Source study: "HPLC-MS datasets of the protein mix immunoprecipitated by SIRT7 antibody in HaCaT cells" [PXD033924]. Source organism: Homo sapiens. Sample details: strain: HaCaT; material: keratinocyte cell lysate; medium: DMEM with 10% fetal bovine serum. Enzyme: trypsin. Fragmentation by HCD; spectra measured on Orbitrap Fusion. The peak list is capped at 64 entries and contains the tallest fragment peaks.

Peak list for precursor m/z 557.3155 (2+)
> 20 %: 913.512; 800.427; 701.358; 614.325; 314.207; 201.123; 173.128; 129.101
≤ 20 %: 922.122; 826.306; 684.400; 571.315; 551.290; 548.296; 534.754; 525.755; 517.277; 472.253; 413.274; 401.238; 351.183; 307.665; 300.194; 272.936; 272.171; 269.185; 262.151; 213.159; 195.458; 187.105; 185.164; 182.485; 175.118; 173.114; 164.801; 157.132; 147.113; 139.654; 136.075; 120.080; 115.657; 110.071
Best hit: SILVSPTGPSR
Confidence in the match: very strong, 99%
Theoretical neutral mass: 1112.6190 Da | Mass error: -2.3 ppm | Backbone bonds with an ion: 7 of 10 | From protein: Ribosomal RNA processing protein 1 homolog B (RRP1B, Q14684) | Taxon: Homo sapiens | Neutral mass: 1112.616 Da
Assigned peaks: 173.128 -> a2; 175.118 -> y1; 185.164 -> internal-LV-CO; 201.123 -> b2; 213.159 -> internal-LV; 262.151 -> y2; 300.194 -> internal-LVS; 307.665 -> y6^2; 314.207 -> b3; 351.183 -> y7^2; 413.274 -> b4; 517.277 -> y5; 614.325 -> y6; 701.358 -> y7; 800.427 -> y8; 913.512 -> y9